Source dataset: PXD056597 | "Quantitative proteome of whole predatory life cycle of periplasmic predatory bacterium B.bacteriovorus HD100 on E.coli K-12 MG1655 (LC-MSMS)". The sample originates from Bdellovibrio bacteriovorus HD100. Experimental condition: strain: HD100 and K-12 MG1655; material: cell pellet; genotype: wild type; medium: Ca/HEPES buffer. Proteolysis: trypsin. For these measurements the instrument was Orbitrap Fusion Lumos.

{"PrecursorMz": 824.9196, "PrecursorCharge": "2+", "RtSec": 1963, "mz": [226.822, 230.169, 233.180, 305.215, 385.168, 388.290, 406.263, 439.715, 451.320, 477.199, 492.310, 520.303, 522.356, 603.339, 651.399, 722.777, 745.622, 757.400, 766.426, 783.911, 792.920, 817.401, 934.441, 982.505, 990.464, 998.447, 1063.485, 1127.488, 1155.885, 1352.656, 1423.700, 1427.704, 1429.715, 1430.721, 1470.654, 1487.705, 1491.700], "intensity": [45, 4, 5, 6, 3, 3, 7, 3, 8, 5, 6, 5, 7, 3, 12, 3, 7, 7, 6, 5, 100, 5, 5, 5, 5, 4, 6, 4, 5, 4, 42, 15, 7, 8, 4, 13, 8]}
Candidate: [+304.2071]-TNM[+15.9949]SEDEAK[+304.2071]
How sure: very strong
Theoretical neutral mass: 1647.8271 Da | Precursor error: -1.5 ppm | Bonds covered: 7 of 8 | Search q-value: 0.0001 | From protein: Putative arginase (Bd0356, Q6MQV0) | Position in protein: 106-114 | Taxon: Bdellovibrio bacteriovorus | Observed mass: 1647.825 Da
Marked peaks: 305.22: intact tag; 406.26: b1; 451.32: y1; 492.31: a2; 520.30: b2; 522.36: y2; 603.34: b3-CH4SO; 651.40: y3; 766.43: y4; 792.92: parent-CH4SO(2+); 934.44: b6-CH4SO; 982.51: y6; 998.45: b6; 1063.49: b7-CH4SO; 1127.49: b7